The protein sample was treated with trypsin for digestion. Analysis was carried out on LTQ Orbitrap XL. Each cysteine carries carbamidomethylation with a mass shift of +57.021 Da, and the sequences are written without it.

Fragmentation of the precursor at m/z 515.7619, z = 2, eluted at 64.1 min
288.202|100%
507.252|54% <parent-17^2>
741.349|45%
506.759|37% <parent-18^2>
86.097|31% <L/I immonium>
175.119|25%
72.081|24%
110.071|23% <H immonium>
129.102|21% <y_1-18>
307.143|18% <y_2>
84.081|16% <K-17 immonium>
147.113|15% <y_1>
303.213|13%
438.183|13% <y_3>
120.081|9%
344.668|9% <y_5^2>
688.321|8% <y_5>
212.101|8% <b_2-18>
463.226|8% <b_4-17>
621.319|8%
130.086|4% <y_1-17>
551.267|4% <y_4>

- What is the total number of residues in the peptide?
  Length: 8 residues.

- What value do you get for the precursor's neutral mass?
  Subtract 1.00728 from the m/z and multiply the result by 2: 1029.509 Da.

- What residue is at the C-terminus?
  K, lysine.

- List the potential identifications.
  QTIHLMCK [high, 99%]

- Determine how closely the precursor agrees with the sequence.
  The error is -0.7 ppm relative to the theoretical m/z of 515.7623.